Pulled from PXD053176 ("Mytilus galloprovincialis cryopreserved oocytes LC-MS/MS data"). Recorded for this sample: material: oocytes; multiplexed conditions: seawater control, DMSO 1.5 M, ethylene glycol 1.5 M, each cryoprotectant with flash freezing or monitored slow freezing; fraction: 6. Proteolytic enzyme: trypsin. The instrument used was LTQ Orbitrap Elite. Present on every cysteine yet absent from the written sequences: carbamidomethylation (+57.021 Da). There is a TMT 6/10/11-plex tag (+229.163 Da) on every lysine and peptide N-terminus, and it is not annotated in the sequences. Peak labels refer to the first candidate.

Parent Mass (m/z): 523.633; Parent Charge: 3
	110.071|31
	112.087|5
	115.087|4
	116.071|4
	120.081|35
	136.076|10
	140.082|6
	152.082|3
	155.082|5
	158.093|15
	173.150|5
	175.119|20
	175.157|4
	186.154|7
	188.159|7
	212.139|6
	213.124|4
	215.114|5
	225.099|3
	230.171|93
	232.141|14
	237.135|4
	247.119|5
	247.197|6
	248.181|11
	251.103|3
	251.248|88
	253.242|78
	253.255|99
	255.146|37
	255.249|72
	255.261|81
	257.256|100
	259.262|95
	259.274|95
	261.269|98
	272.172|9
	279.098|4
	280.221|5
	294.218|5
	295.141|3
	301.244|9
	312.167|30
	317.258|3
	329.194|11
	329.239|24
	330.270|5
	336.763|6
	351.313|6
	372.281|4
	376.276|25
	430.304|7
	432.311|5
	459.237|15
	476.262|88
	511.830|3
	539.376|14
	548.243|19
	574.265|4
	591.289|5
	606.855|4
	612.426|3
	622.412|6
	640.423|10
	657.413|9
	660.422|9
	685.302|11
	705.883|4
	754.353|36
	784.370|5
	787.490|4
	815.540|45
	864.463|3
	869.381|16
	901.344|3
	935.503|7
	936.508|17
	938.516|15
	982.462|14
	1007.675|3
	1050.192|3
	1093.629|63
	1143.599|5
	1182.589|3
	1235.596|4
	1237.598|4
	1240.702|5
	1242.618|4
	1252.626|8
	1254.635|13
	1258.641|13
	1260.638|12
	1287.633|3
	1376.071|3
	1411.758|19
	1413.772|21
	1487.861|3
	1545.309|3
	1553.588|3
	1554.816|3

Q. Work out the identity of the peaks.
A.
* 175.12 = y1 +R
* 272.17 = y2 +P
* 329.19 = y3 +G
* 476.26 = y4 +F
* 591.29 = y5 +D
* 754.35 = y6 +Y
* 869.38 = y7 +D
* 982.46 = y8 +L
* 294.22 = b1++ +K
* 815.54 = b3 +LD
* 1093.63 = b5 +YD
* 1240.70 = b6 +F
* 158.09 = y1-NH3
* 255.15 = y2-NH3
* 312.17 = y3-NH3
* 459.24 = y4-NH3
* 574.27 = y5-NH3
* 112.09 = imm. R-NH3
* 120.08 = imm. F
* 136.08 = imm. Y
* 230.17 = whole tag

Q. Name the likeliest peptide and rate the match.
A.
1) KLDYDFGPR | 99%

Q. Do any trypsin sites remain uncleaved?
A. 1; cleavage was missed after K1.

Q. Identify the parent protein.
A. Uncharacterized protein (MGAL_10B068436, A0A8B6HIH3), residues 206 to 214 (other genes whose proteins hold it: 1).

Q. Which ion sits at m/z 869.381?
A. m/z 869.381 represents y7, namely the last 7 residues (DYDFGPR), charge 1+.

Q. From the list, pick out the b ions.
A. b1, b3, b5 and b6.